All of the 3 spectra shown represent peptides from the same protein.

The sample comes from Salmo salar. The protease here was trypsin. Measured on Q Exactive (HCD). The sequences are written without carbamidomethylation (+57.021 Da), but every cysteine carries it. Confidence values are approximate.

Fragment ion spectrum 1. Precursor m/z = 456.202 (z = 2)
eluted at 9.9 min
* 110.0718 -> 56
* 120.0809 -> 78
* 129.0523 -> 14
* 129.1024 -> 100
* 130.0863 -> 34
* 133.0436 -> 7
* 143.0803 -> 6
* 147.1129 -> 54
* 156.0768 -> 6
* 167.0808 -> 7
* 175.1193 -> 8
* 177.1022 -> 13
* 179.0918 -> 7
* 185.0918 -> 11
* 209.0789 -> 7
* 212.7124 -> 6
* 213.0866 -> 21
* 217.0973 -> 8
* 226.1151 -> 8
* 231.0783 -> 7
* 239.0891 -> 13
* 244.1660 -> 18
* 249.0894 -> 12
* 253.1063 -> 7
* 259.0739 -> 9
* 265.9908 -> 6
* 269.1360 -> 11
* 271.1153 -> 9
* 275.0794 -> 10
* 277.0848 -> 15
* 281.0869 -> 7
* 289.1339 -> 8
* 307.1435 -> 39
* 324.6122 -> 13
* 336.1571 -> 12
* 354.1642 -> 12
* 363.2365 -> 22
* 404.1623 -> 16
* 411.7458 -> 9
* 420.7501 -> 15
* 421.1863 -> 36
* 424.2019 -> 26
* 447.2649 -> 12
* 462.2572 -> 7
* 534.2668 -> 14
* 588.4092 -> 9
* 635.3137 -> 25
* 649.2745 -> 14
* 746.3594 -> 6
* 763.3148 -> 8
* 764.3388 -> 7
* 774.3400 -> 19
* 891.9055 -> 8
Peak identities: 147.11 = y1+ | 307.14 = y2+ | 421.19 = y3+ | 534.27 = y4+ | 635.31 = y5+ | 277.08 = b2+ | 129.10 = y1-H2O+ | 130.09 = y1-NH3+ | 289.13 = y2-H2O+ | 404.16 = y3-NH3+ | 213.09 = b2-CH4SO+ | 259.07 = b2-H2O+ | 249.09 = a2+ | 424.20 = prec-CH4SO++ | 133.04 = immonium C(cam)
First choice: M[Oxidation]ETLNCK, probability 99%

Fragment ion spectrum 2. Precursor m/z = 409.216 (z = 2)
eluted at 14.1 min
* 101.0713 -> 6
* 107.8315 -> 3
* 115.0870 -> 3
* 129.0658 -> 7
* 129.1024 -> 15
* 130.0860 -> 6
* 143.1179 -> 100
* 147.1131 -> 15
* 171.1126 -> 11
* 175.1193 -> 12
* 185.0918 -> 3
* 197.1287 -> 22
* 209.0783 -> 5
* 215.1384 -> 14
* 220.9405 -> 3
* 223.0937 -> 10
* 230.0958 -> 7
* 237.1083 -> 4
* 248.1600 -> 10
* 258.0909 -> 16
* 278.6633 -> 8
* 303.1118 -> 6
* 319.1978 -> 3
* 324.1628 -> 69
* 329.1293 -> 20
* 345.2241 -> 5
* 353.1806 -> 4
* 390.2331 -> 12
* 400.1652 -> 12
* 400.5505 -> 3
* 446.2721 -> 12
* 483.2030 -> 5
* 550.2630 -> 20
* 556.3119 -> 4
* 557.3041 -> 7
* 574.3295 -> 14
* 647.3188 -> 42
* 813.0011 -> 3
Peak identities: 147.11 = y1+ | 248.16 = y2+ | 319.20 = y3+ | 390.23 = y4+ | 550.26 = y5+ | 647.32 = y6+ | 324.16 = y6++ | 171.11 = b2+ | 129.10 = y1-H2O+ | 130.09 = y1-NH3+ | 143.12 = a2+ | 230.10 = internal PC-CO | 258.09 = internal PC | 303.11 = internal CAA | 329.13 = internal PCA | 400.17 = internal PCAA
First choice: GIPCAATK, probability 99%

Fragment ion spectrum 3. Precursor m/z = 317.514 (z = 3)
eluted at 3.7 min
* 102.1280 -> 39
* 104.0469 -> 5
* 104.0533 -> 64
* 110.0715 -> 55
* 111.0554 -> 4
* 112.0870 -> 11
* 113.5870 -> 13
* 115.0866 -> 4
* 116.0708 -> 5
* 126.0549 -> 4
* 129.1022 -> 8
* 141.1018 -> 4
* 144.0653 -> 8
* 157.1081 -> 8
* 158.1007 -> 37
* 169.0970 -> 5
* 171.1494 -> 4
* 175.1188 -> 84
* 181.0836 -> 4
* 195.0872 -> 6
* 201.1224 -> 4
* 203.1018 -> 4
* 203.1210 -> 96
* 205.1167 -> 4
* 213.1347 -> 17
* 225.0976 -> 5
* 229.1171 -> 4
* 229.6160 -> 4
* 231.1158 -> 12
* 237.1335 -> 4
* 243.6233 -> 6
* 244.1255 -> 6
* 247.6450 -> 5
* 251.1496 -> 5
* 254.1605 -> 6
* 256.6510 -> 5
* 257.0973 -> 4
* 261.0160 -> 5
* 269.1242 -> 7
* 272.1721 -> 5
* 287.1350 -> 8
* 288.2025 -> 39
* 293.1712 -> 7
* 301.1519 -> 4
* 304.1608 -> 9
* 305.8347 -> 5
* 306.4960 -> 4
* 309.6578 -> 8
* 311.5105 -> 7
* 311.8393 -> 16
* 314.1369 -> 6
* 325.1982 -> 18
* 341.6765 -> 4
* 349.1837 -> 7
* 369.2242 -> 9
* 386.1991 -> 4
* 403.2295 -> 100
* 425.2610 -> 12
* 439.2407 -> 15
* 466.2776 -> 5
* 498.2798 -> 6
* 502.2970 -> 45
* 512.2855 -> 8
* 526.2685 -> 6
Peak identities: 175.12 = y1+ | 288.20 = y2+ | 425.26 = y3+ | 213.13 = y3++ | 256.65 = y4++ | 254.16 = b2+ | 325.20 = b3+ | 439.24 = b4+ | 526.27 = b5+ | 157.11 = y1-H2O+ | 247.65 = y4-H2O++ | 237.13 = b2-NH3+ | 498.28 = a5+ | 311.51 = prec-H2O+++ | 311.84 = prec-NH3+++ | 110.07 = immonium H | 112.09 = immonium R-NH3
First choice: RPANSHLR, probability 99%

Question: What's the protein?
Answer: Complement component C6 (CO6, C0H9G0).

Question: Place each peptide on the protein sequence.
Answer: METLNCK (136-142), GIPCAATK (500-507), RPANSHLR (653-660).

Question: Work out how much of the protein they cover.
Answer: Coverage 2% (23/940 residues).